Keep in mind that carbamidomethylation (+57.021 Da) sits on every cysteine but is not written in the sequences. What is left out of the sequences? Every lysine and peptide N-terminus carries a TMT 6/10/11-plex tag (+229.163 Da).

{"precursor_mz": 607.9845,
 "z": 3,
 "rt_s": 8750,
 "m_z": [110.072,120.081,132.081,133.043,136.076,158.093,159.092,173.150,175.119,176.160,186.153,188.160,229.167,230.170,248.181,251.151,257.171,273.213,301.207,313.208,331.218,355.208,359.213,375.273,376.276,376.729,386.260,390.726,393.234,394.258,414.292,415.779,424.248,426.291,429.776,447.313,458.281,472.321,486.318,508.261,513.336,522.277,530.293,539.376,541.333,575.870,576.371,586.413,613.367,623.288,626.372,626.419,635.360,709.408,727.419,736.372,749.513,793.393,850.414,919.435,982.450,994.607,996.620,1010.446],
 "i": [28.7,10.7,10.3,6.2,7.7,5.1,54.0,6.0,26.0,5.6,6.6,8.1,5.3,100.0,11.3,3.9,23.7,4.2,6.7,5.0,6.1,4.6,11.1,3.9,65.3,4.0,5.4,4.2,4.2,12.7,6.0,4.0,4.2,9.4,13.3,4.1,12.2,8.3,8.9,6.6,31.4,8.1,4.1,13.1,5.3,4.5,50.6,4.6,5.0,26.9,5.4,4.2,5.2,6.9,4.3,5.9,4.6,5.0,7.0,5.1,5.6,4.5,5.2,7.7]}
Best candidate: YDDLGGCWIHK, probability 99%
Mods: only the fixed ones | Elemental formula: C77[13C]8H126N18[15N]2O22S | Bonds covered: 10 of 10 | Protein match: Glycoside hydrolase family 2 catalytic domain-containing protein (EMIHUDRAFT_466725, R1FTN0) | Protein's organism: Emiliania huxleyi | Neutral mass: 1820.932 Da
Matched peaks: 376.276 is y1, 513.336 is y2, 257.171 is y2^2, 626.419 is y3, 393.234 is b1, 508.261 is b2, 623.288 is b3, 736.372 is b4, 793.393 is b5, 850.414 is b6, 1010.446 is b7, 982.450 is a7, 110.072 is immonium H, 133.043 is immonium C(cam), 136.076 is immonium Y, 159.092 is immonium W, 230.170 is intact tag

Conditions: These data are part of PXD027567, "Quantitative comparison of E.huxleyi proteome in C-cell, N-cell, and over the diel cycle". Sample from Emiliania huxleyi. Digestion was done with trypsin. Fragmentation: HCD; instrument: Q Exactive HF.